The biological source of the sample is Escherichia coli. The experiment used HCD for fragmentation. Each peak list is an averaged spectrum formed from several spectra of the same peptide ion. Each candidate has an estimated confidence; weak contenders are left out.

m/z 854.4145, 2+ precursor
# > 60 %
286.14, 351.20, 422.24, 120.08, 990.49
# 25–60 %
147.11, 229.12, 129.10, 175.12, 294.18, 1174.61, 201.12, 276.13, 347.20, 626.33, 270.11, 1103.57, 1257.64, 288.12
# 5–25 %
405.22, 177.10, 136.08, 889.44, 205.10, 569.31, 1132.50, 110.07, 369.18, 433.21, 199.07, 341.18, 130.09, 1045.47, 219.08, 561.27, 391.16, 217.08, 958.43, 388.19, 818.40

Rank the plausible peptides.
1. ESAVM(+15.99)AITANELDTAR [0.99]

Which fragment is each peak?
| m/z | ion |
|---|---|
| 175.12 | y1 |
| 199.07 | b2-H2O |
| 217.08 | b2 |
| 270.11 | b3-H2O |
| 288.12 | b3 |
| 347.20 | y3 |
| 369.18 | b4-H2O |
| 433.21 | int M(+15.99)AIT |
| 818.40 | y7 |
| 889.44 | y8 |
| 990.49 | y9 |
| 1103.57 | y10 |
| 1174.61 | y11 |
| 1257.64 | y12-CH4SO |